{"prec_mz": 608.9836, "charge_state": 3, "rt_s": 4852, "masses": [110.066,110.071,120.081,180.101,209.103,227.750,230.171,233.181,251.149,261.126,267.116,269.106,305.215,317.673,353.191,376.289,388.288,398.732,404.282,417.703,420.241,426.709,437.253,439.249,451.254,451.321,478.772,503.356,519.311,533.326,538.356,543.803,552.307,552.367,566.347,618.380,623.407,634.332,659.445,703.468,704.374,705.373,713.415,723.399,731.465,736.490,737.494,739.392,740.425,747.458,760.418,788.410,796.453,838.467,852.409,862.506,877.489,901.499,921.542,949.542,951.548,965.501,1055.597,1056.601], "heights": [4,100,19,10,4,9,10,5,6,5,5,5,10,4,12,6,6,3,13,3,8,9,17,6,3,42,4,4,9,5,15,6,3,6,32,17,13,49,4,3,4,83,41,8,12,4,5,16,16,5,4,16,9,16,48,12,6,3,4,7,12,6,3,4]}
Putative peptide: (tmtpro)-VDDAM(ox)LM(ox)FDK(tmtpro)
Match probability: 99%
Chemical formula: C67[13C]14H131N13[15N]4O25S2; Mass error: -0.3 ppm; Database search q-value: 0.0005; Source protein: RNA-binding protein Musashi homolog 1 (MSI1, O43347); Location: 135-144; Taxon: Homo sapiens
Peak labels:
451.321,y1
566.347,y2
713.415,y3
404.282,b1
519.311,b2
634.332,b3
705.373,b4
852.409,b5
965.501,b6
796.453,y4-CH4SO
788.410,b5-CH4SO
901.499,b6-CH4SO
376.289,a1
261.126,int. M(ox)L
120.081,imm F
305.215,whole tag

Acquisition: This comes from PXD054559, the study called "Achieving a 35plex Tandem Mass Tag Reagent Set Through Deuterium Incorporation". The sample analysed here came from Homo sapiens. The study extends TMTpro isobaric tagging to a 35-plex set by adding deuterium-containing reporter variants, normalising non-deuterated and deuterated channels as separate sub-plexes joined by a bridge channel. The approach was applied to compare protein expression between human cell lines and to a cysteine chemoproteomics experiment for compounds binding Pin1 cysteine-113. Sample details: material: cells. The proteins had been digested by trypsin. The experiment used HCD for fragmentation.